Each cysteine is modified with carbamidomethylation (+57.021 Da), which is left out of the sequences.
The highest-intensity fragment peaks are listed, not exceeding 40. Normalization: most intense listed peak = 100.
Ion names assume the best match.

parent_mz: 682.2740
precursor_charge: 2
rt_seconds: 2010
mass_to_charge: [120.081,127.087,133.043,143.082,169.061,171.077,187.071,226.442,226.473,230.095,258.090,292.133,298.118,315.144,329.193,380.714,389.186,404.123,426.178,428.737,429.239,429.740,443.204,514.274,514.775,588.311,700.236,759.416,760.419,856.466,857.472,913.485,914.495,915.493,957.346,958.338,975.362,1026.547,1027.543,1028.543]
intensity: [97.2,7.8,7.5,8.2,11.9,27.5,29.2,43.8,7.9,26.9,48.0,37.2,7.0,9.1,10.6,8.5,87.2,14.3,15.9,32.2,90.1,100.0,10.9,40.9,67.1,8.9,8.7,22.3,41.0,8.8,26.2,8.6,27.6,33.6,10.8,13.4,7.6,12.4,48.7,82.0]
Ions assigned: immonium C(cam) 133.043, y2 292.133, b2-17 298.118, b2 315.144, y3 389.186, b3-17 426.178, b3 443.204, b7-18 957.346, b7-17 958.338, b7 975.362
Assignment: QWQCDQEPCL - favoured
Measured neutral mass: 1362.533 Da

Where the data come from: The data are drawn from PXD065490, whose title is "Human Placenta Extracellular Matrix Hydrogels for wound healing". Source organism: Homo sapiens. The study develops injectable hydrogels from decellularized human placental extracellular matrix, with and without tannic acid crosslinking, for wound healing. Proteomics was used to characterise the protein content of the decellularized placental matrix; the runs form no compared groups. Experimental condition: material: decellularized placental extracellular matrix. Digestion protease: trypsin. Spectra from Orbitrap Exploris 480.